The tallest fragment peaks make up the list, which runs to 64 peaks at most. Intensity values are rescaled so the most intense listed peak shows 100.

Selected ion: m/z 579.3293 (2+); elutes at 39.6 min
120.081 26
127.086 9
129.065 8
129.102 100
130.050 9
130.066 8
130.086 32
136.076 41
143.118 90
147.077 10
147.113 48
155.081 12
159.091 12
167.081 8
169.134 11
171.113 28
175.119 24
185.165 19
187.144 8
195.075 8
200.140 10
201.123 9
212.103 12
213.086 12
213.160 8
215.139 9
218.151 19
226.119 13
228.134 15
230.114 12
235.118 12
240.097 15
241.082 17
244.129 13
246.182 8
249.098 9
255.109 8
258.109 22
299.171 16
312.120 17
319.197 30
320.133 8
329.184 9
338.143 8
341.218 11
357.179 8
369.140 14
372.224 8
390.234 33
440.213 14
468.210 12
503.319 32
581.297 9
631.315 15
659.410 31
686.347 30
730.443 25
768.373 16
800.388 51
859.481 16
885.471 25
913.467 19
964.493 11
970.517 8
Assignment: GIQEAGVIATAK
Conf.: almost certain
Modifications: none
Elemental formula: C50H88N14O17
Precursor mass error: -1.0 ppm
Share of listed intensity explained: 52%
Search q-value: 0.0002
Order not fixed by the main ion series: G1-I2, G6-V7
Peak labels:
120.081 26 unassigned
127.086 9 unassigned
129.065 8 unassigned
129.102 100 y1-H2O
130.050 9 unassigned
130.066 8 unassigned
130.086 32 y1-NH3
136.076 41 unassigned
143.118 90 a2
147.077 10 unassigned
147.113 48 y1
155.081 12 unassigned
159.091 12 unassigned
167.081 8 unassigned
169.134 11 unassigned
171.113 28 b2
175.119 24 unassigned
185.165 19 unassigned
187.144 8 unassigned
195.075 8 unassigned
200.140 10 y2-H2O
201.123 9 y2-NH3
212.103 12 unassigned
213.086 12 unassigned
213.160 8 unassigned
215.139 9 unassigned
218.151 19 y2
226.119 13 internal ATA-H2O
228.134 15 internal AGV
230.114 12 unassigned
235.118 12 unassigned
240.097 15 internal EAG-H2O
241.082 17 unassigned
244.129 13 internal ATA
246.182 8 unassigned
249.098 9 unassigned
255.109 8 unassigned
258.109 22 internal EAG
299.171 16 b3
312.120 17 unassigned
319.197 30 y3
320.133 8 unassigned
329.184 9 unassigned
338.143 8 unassigned
341.218 11 internal AGVI
357.179 8 internal EAGV
369.140 14 unassigned
372.224 8 y4-H2O
390.234 33 y4
440.213 14 unassigned
468.210 12 unassigned
503.319 32 y5
581.297 9 unassigned
631.315 15 unassigned
659.410 31 y7
686.347 30 unassigned
730.443 25 y8
768.373 16 unassigned
800.388 51 unassigned
859.481 16 y9
885.471 25 unassigned
913.467 19 unassigned
964.493 11 unassigned
970.517 8 y10-NH3

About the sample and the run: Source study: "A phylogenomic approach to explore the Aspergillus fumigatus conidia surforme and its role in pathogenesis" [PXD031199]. Sample details: material: conidial surface peptides (trypsin shaving); medium: potato dextrose agar. Protein digestion was performed with trypsin. Acquired on Q Exactive HF.